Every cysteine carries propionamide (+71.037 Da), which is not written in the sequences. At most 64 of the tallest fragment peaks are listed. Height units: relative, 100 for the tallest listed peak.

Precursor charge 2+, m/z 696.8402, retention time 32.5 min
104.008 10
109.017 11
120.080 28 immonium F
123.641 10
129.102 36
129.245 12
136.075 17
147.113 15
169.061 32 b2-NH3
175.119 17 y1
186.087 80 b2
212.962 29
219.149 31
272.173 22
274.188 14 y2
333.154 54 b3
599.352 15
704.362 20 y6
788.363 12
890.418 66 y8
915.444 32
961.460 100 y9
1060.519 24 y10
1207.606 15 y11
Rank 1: GQFVAGETAEEVR, probability 0.99
Modified residues: none | Elemental formula: C59H93N17O22 | Precursor error: -1.6 ppm | Matched intensity: 64% | Backbone bonds with an ion: 7 of 12 | Termini: one end was not made by the enzyme | Order not fixed by the main ion series: G1-Q2, G6-E7, T8-E11

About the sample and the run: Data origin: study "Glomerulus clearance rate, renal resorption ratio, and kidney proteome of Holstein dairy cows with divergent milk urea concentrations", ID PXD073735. Origin (species): Bos taurus. Conditions of this sample: strain: German Holstein; material: kidney cortex and medulla; medium: total mixed ration, 15% crude protein. For digestion, trypsin was used. Mass spectrometer: Q Exactive HF.